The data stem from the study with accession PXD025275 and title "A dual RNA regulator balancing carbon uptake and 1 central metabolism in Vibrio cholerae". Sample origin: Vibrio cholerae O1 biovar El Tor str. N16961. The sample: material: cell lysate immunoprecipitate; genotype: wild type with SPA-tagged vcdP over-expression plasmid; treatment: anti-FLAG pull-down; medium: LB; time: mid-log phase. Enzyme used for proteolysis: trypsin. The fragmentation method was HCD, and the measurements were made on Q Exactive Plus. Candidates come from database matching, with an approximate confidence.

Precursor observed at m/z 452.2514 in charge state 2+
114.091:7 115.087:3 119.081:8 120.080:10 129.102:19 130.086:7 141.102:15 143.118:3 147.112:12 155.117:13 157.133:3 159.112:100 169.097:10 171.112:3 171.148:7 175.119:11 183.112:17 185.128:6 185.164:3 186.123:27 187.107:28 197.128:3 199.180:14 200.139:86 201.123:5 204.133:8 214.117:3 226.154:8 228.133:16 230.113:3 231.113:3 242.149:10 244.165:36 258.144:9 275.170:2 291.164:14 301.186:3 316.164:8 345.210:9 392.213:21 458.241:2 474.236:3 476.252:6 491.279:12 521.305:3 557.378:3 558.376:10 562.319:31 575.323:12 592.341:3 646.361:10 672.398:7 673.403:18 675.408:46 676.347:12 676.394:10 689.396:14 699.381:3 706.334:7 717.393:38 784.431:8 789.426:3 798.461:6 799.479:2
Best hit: SVAAVMTPK
Certainty: almost certain
Formula: C39H70N10O12S
Theoretical neutral mass: 902.4895 Da
Matched intensity: 38%
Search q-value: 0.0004
Protein match: Inosine-5'-monophosphate dehydrogenase (guaB, Q9KTW3)
Residues: 150-158
Organism: Vibrio cholerae
Measured neutral mass: 902.488 Da
Order not shown by the fragments: S1-V2
Peak identities: 159.112 = a(2), 717.393 = y(7), 244.165 = y(2), 187.107 = b(2), 129.102 = y(1)-H2O, 147.112 = y(1), 575.323 = y(5), 646.361 = y(6), 169.097 = b(2)-H2O, 242.149 = int. VAA, 345.210 = y(3), 258.144 = b(3), 226.154 = y(2)-H2O, 130.086 = y(1)-NH3, 476.252 = y(4), 699.381 = y(7)-H2O, 458.241 = y(4)-H2O